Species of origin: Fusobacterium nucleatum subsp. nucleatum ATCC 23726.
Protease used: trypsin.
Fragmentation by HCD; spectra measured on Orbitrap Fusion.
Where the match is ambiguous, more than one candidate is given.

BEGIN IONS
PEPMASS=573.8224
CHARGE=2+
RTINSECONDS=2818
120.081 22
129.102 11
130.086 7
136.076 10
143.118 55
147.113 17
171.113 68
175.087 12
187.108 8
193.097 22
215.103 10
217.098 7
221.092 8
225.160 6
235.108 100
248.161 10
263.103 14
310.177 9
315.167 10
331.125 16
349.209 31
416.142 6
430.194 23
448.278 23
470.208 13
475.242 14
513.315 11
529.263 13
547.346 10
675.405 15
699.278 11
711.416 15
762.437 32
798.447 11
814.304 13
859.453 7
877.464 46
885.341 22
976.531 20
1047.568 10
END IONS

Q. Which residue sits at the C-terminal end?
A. K, that is, lysine.

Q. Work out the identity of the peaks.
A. [(147.113, "y1"), (248.161, "y2"), (349.209, "y3"), (448.278, "y4"), (547.346, "y5"), (675.405, "y7"), (762.437, "y8"), (877.464, "y9"), (976.531, "y10"), (1047.568, "y11"), (171.113, "b2"), (529.263, "b6"), (129.102, "y1-H2O"), (130.086, "y1-NH3"), (859.453, "y9-H2O"), (143.118, "a2"), (187.108, "int VD-CO"), (215.103, "int VD"), (315.167, "int SGAV"), (331.125, "int DSGA")]

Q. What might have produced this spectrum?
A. VAVDSGAVVTTK
Conf.: confident, 99%
Probable second peptide in the scan: DFADNDC[Carbamidomethyl]YK, 2+, precursor 574.22. Ions: b2 263.103, y2 310.177, y3 470.208, y5 699.278, y6 814.304, y7 885.341